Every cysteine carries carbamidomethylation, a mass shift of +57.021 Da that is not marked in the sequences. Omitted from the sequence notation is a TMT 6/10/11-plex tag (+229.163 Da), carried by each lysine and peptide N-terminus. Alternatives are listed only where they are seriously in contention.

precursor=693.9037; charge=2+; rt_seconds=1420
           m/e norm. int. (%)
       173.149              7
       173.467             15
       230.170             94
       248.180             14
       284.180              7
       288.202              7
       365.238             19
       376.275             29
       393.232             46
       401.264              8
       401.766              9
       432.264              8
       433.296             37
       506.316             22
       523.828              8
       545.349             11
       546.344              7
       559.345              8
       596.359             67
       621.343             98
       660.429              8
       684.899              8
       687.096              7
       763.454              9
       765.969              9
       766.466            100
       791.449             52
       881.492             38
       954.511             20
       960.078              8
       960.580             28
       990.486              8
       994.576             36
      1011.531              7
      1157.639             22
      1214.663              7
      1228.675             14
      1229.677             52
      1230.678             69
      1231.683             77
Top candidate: YLDAVYGK
How sure: 0.99
Modifications: only the fixed ones; Molecular formula: C60[13C]8H105N11[15N]2O17; Precursor error: -2.3 ppm; Matched intensity: 62%; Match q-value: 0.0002; Precursor neutral mass: 1385.793 Da; Residues whose order the peaks leave open: A4-V5
Annotated peaks:
intact tag 230.17
a1 365.24
y1 376.28
b1 393.23
y2 433.30
b2 506.32
y3 596.36
b3 621.34
prec-H2O++ 684.90
a5 763.45
y5 766.47
b5 791.45
y6 881.49
b6 954.51
y7 994.58
b7 1011.53

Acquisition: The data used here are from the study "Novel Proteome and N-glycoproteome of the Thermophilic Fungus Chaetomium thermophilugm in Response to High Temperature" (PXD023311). The sample is from Thermochaetoides thermophila. Conditions of this sample: strain: CGMCC 3.17990; material: mycelium; medium: CCM medium; time: 3 days growth; temperature: 30, 50 and 55 °C mixed in one TMT set; fraction: 10. enzyme=trypsin. Fragment spectra were generated by HCD and measured on Q Exactive Plus.